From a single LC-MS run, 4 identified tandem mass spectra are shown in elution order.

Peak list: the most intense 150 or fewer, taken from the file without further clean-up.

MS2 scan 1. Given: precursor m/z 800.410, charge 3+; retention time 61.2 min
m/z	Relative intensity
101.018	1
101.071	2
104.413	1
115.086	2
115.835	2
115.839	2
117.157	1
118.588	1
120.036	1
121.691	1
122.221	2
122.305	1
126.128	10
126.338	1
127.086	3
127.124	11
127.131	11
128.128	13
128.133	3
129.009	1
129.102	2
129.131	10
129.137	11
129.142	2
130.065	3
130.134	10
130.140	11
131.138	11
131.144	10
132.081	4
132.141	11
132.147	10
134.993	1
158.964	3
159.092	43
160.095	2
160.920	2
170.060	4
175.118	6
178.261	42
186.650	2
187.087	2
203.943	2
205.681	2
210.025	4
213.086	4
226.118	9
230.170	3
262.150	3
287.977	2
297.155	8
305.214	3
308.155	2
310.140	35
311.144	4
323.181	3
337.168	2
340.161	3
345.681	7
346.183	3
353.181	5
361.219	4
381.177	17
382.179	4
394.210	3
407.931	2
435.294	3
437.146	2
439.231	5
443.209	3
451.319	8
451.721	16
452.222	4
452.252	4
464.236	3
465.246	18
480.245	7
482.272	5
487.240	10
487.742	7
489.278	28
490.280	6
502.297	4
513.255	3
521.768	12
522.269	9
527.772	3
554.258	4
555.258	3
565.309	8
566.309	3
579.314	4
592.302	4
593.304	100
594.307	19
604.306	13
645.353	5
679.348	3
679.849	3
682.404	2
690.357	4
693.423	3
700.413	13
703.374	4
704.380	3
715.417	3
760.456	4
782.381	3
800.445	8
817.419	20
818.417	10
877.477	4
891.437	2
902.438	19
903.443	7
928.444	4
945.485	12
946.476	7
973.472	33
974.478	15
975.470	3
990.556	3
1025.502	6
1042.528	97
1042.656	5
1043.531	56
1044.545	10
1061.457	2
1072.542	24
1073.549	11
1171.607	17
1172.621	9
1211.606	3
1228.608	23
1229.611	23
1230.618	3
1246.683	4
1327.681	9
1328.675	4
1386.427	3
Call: (tmtpro)-C(cam)QPPDAVVWPQNVDQVSR (firm)
Formula: C98[13C]7H164N28[15N]2O32S
Bonds covered: 15 of 17
Protein match: Probable D-lactate dehydrogenase, mitochondrial (Ldhd, Q7TNG8)
Neutral mass: 2398.208 Da
Marked peaks:
- 101.071: Imm-Q
- 126.128: tag reporter
- 127.124: tag reporter
- 127.131: tag reporter
- 128.128: tag reporter
- 128.133: tag reporter
- 129.131: tag reporter
- 129.137: tag reporter
- 129.142: tag reporter
- 130.134: tag reporter
- 130.140: tag reporter
- 131.138: tag reporter
- 131.144: tag reporter
- 132.141: tag reporter
- 132.147: tag reporter
- 159.092: Imm-W
- 160.095: Imm-W 13C
- 175.118: y1
- 213.086: int. PD
- 226.118: int. QP
- 262.150: y2
- 305.214: intact tag
- 310.140: int. PPD
- 311.144: int. PPD 13C
- 340.161: int. PQN
- 361.219: y3
- 381.177: int. PPDA
- 382.179: int. PPDA 13C
- 439.231: int. PQNV
- 464.236: y8-H2O 2+
- 465.246: b1
- 480.245: int. PPDAV
- 489.278: y4
- 490.280: y4 13C
- 513.255: y9-NH3 2+
- 521.768: y9 2+
- 522.269: y9 2+ 13C
- 554.258: int. PQNVD
- 555.258: int. PQNVD 13C
- 565.309: a2
- 566.309: a2 13C
- 579.314: int. PPDAVV
- 593.304: b2
- 594.307: b2 13C
- 604.306: y5
- 690.357: b3
- 703.374: y6
- 704.380: y6 13C
- 817.419: y7
- 818.417: y7 13C
- 902.438: b5
- 903.443: b5 13C
- 928.444: y8-NH3
- 945.485: a6
- 973.472: b6
- 974.478: b6 13C
- 1025.502: y9-NH3
- 1042.528: y9
- 1043.531: y9 13C
- 1044.545: a7
- 1072.542: b7
- 1073.549: b7 13C
- 1171.607: b8
- 1228.608: y10
- 1229.611: y10 13C
- 1230.618: y10 13C2
- 1327.681: y11
- 1328.675: y11 13C

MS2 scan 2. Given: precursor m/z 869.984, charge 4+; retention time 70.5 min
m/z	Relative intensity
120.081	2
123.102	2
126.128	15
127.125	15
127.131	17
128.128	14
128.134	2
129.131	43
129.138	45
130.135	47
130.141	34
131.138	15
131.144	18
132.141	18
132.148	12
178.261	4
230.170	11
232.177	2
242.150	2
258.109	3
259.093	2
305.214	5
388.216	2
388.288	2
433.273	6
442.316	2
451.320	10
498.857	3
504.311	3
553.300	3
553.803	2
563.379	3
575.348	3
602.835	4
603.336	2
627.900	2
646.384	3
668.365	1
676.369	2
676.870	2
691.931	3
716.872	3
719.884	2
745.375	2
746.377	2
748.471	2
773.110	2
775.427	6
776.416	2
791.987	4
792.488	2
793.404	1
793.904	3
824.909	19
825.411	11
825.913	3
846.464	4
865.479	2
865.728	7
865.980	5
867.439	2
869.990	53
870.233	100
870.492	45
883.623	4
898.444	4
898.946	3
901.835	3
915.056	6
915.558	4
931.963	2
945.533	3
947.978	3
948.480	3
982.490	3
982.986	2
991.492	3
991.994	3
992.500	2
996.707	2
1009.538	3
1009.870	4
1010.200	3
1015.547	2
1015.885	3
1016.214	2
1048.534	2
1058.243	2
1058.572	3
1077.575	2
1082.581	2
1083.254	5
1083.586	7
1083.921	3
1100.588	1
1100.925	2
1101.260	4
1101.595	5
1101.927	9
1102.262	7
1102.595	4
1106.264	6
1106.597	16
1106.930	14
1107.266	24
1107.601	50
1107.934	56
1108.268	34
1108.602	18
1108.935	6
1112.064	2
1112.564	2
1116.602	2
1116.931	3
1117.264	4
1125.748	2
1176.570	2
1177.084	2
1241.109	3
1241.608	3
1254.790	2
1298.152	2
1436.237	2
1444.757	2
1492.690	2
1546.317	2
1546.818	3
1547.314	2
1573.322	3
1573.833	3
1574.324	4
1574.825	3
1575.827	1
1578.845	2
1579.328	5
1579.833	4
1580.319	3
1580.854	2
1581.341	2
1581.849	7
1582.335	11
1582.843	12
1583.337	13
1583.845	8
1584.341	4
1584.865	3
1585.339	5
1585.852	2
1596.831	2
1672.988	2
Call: (tmtpro)-QAAAEAVSERDTDFVSLQEELK(tmtpro)K(tmtpro) (firm)
Formula: C133[13C]21H253N33[15N]6O50
Bonds covered: 18 of 22
Protein match: Sarcolemmal membrane-associated protein (Slmap, Q3URD3)
Neutral mass: 3475.907 Da
Marked peaks:
- 120.081: Imm-F
- 126.128: tag reporter
- 127.125: tag reporter
- 127.131: tag reporter
- 128.128: tag reporter
- 128.134: tag reporter
- 129.131: tag reporter
- 129.138: tag reporter
- 130.135: tag reporter
- 130.141: tag reporter
- 131.138: tag reporter
- 131.144: tag reporter
- 132.141: tag reporter
- 132.148: tag reporter
- 242.150: int. LQ
- 258.109: int. QE
- 259.093: int. EE
- 305.214: intact tag
- 433.273: b1
- 442.316: y2 2+
- 451.320: y1
- 498.857: y3 2+
- 504.311: b2
- 563.379: y4 2+
- 575.348: b3
- 627.900: y5 2+
- 646.384: b4
- 691.931: y6 2+
- 716.872: b11 2+
- 748.471: y7 2+
- 775.427: b5
- 791.987: y8 2+
- 792.488: y8 2+ 13C
- 824.909: b13 2+
- 825.411: b13 2+ 13C
- 825.913: b13 2+ 13C2
- 846.464: b6
- 865.479: p-H2O 4+
- 865.728: p-NH3 4+
- 865.980: p-NH3 4+ 13C
- 883.623: y2
- 898.444: b14 2+
- 898.946: b14 2+ 13C
- 915.056: y10 2+
- 915.558: y10 2+ 13C
- 945.533: b7
- 947.978: b15 2+
- 948.480: b15 2+ 13C
- 982.490: b16-H2O 2+
- 982.986: b16-H2O 2+ 13C
- 991.492: b16 2+
- 991.994: b16 2+ 13C
- 992.500: b16 2+ 13C2
- 996.707: y3
- 1009.538: b22 3+
- 1009.870: b22 3+ 13C
- 1010.200: b22 3+ 13C2
- 1015.547: y22 3+
- 1015.885: y22 3+ 13C
- 1016.214: y22 3+ 13C2
- 1112.064: b18 2+
- 1112.564: b18 2+ 13C
- 1125.748: y4
- 1241.109: b20 2+
- 1241.608: b20 2+ 13C
- 1254.790: y5

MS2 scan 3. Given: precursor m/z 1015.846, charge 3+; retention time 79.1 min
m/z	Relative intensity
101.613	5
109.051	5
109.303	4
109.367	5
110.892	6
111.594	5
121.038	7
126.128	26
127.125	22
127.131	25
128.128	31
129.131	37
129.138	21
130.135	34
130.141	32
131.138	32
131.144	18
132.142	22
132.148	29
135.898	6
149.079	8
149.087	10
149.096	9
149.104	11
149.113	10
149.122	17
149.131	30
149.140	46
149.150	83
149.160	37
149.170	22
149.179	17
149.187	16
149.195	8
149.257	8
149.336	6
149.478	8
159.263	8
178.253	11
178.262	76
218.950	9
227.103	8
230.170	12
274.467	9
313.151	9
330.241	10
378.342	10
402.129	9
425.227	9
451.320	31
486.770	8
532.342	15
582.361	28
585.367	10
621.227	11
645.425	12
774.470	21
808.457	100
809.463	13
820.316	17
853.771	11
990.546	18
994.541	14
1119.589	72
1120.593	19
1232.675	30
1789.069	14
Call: (tmtpro)-GLGLESEELPSQM(ox)SSADWPEMK(tmtpro) (good)
Formula: C119[13C]14H211N27[15N]4O45S2
Bonds covered: 10 of 21
Protein match: Alpha-methylacyl-CoA racemase (Amacr, O09174)
Neutral mass: 3044.516 Da
Marked peaks:
- 126.128: tag reporter
- 127.125: tag reporter
- 127.131: tag reporter
- 128.128: tag reporter
- 129.131: tag reporter
- 129.138: tag reporter
- 130.135: tag reporter
- 130.141: tag reporter
- 131.138: tag reporter
- 131.144: tag reporter
- 132.142: tag reporter
- 132.148: tag reporter
- 313.151: int. PSQ
- 451.320: y1
- 532.342: b3
- 582.361: y2
- 645.425: b4
- 774.470: b5
- 808.457: y4
- 809.463: y4 13C
- 990.546: b7
- 994.541: y5
- 1119.589: b8
- 1120.593: b8 13C
- 1232.675: b9

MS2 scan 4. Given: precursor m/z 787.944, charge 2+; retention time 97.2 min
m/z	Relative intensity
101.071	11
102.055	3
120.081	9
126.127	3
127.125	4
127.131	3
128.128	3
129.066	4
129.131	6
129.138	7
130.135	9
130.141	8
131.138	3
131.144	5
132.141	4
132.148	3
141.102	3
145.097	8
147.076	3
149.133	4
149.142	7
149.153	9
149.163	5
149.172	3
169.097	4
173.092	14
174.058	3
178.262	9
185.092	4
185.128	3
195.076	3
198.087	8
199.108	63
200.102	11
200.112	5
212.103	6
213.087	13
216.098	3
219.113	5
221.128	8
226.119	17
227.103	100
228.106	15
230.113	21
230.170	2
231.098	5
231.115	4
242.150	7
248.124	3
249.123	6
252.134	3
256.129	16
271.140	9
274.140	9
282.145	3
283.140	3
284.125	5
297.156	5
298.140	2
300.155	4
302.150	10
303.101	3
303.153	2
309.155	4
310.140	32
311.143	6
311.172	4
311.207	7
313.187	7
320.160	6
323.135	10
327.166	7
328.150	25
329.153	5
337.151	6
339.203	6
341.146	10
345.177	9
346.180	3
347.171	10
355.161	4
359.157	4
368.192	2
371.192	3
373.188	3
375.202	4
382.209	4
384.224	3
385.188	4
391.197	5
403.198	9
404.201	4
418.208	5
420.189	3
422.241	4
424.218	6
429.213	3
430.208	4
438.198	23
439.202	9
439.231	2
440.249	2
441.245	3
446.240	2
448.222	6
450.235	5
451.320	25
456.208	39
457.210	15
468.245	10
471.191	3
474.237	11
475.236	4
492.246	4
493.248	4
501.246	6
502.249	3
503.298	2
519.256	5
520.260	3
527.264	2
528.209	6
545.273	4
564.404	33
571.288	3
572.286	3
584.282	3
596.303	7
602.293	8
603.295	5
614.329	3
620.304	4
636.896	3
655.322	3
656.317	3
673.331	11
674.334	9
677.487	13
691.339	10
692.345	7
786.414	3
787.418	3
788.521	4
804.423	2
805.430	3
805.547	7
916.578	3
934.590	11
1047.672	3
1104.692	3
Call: (ac)-MEPAGLEQILK(tmtpro) (good)
Formula: C64[13C]7H120N14[15N]2O21S
Bonds covered: 9 of 10
Protein match: Importin-4 (Ipo4, Q8VI75)
Neutral mass: 1573.873 Da
Marked peaks:
- 101.071: Imm-Q
- 102.055: Imm-E
- 126.127: tag reporter
- 127.125: tag reporter
- 127.131: tag reporter
- 128.128: tag reporter
- 129.131: tag reporter
- 129.138: tag reporter
- 130.135: tag reporter
- 130.141: tag reporter
- 131.138: tag reporter
- 131.144: tag reporter
- 132.141: tag reporter
- 132.148: tag reporter
- 174.058: b1
- 303.101: b2
- 451.320: y1
- 471.191: b4
- 528.209: b5
- 564.404: y2
- 636.896: y9 2+
- 677.487: y3
- 805.547: y4
- 916.578: y5-H2O
- 934.590: y5
- 1047.672: y6
- 1104.692: y7

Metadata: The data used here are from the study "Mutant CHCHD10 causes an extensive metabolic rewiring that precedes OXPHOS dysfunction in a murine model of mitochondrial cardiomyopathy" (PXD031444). In terms of species, the sample is from Mus musculus. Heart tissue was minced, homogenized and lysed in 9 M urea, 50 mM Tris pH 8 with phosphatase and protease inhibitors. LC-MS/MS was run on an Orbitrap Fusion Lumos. Recorded for this sample: material: heart. The proteins had been digested by trypsin. Acquisition details: instrument Orbitrap Fusion Lumos, fragmentation HCD.